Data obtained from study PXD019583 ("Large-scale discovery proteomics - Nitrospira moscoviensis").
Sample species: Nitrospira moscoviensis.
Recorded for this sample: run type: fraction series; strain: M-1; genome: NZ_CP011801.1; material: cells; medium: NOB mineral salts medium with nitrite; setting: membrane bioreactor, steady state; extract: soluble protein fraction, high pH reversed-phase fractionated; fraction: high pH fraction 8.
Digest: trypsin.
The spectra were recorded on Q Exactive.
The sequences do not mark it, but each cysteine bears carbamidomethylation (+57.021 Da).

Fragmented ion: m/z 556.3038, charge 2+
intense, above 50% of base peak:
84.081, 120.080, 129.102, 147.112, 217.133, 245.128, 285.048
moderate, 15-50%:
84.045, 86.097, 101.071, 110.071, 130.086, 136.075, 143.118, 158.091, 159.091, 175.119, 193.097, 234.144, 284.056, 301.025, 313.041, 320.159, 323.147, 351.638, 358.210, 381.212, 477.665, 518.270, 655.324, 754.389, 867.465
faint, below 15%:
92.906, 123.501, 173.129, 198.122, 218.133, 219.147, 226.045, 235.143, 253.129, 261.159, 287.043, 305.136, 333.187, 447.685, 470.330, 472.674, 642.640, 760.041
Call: PFLVHGQWK, probability 99%
PTMs: none
Mass error: -4.0 ppm
Share of listed intensity explained: 60%
Bonds covered: 6 of 8
Source protein: NAD-dependent aldehyde dehydrogenase (NITMOv2_4299, A0A0K2GIB6)
Protein positions: 6-14
Protein's organism: Nitrospira moscoviensis
Order not shown by the fragments: P1-F2, G6-Q7
Annotated peaks: 147.112 is y1 +K, 333.187 is y2 +W, 518.270 is y4 +GQ, 655.324 is y5 +H, 754.389 is y6 +V, 867.465 is y7 +L, 245.128 is b2 +PF, 358.210 is b3 +L, 129.102 is y1-18, 130.086 is y1-17, 381.212 is b7-18(2+), 217.133 is a2, 261.159 is int. FL, 84.045 is Q-17 immonium, 84.081 is K-17 immonium, 86.097 is L/I immonium, 101.071 is Q immonium, 110.071 is H immonium, 120.080 is F immonium, 159.091 is W immonium